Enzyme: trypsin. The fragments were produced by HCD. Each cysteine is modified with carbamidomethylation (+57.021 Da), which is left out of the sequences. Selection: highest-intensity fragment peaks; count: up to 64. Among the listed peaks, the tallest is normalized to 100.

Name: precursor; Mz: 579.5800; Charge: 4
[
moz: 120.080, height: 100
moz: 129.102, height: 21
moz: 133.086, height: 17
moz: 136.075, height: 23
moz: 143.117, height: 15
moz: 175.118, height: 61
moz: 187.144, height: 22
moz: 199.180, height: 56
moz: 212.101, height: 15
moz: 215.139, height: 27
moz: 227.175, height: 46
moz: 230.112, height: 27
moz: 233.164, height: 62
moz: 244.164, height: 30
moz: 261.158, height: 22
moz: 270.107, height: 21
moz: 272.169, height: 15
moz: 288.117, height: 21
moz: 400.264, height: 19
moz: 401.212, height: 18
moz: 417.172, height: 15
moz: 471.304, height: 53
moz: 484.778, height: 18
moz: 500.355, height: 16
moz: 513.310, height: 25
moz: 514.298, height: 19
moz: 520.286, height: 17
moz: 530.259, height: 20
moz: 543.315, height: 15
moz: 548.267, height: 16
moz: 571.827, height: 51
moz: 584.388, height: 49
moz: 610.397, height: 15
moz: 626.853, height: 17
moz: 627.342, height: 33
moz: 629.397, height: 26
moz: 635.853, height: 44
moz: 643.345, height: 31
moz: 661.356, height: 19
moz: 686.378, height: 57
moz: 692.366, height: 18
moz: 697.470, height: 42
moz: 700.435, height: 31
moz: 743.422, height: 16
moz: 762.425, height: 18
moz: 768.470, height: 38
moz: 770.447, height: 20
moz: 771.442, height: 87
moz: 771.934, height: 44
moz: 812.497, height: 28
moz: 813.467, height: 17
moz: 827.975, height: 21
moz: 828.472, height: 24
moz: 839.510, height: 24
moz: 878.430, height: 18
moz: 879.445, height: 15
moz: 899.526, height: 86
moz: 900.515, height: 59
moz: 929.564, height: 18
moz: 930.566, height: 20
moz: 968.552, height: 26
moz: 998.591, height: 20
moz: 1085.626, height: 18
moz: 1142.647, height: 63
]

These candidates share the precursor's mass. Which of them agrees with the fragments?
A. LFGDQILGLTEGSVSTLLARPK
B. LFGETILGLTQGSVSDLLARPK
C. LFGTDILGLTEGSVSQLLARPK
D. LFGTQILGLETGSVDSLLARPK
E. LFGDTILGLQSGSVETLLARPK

B, peptide LFGETILGLTQGSVSDLLARPK.

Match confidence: very likely, 90%
Annotation:
120.08 → imm(F)
771.44 → y15^2+
899.53 → y8
1142.65 → y11
233.16 → y6^3+
686.38 → y13^2+
199.18 → int IL-CO
471.30 → y4
571.83 → y11^2+
584.39 → y5
227.18 → int IL
635.85 → y12^2+
697.47 → y6
627.34 → y12-NH3^2+
643.35 → b6-H2O
244.16 → y2
812.50 → y7
215.14 → int TI
230.11 → int TQ
828.47 → y16^2+ 13C
261.16 → b2
187.14 → int TI-CO
270.11 → int GET-H2O
827.98 → y16^2+
129.10 → y1-H2O
288.12 → int GET
530.26 → b5-H2O
998.59 → y9
661.36 → b6
400.26 → y3
762.43 → y15-H2O^2+
1085.63 → y10
626.85 → y12-H2O^2+
548.27 → b5
543.32 → y10^2+
212.10 → int TQ-H2O